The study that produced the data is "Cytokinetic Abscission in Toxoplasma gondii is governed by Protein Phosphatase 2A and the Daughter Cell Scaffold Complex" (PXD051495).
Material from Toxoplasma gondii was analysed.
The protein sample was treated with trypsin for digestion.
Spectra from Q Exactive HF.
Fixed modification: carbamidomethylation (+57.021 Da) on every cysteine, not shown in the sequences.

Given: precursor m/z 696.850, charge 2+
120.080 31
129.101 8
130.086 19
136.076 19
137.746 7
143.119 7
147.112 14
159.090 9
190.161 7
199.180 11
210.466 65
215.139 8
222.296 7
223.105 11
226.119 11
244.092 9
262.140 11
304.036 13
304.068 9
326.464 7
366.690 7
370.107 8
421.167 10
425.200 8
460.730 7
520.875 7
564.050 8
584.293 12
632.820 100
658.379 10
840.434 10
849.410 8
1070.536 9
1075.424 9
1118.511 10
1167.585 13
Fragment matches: 120.08 [imm(F)]; 129.10 [y1-H2O]; 130.09 [y1-NH3]; 136.08 [imm(Y)]; 147.11 [y1]; 159.09 [imm(W)]; 226.12 [b3]; 262.14 [y2]; 425.20 [y3]; 584.29 [y9++]; 632.82 [y10++]; 1070.54 [y8]; 1167.59 [y9]
Interpretation: GAPPLQAFWYDK
Certainty: 0.99
Mods: none
Chemical formula: C68H93N15O17
Theoretical neutral mass: 1391.6874 Da
Explained intensity: 51%
Backbone bonds with an ion: 6 of 11
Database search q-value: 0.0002
Taxon: Toxoplasma gondii
Stretches of unproven order: G1-A2, L5-W9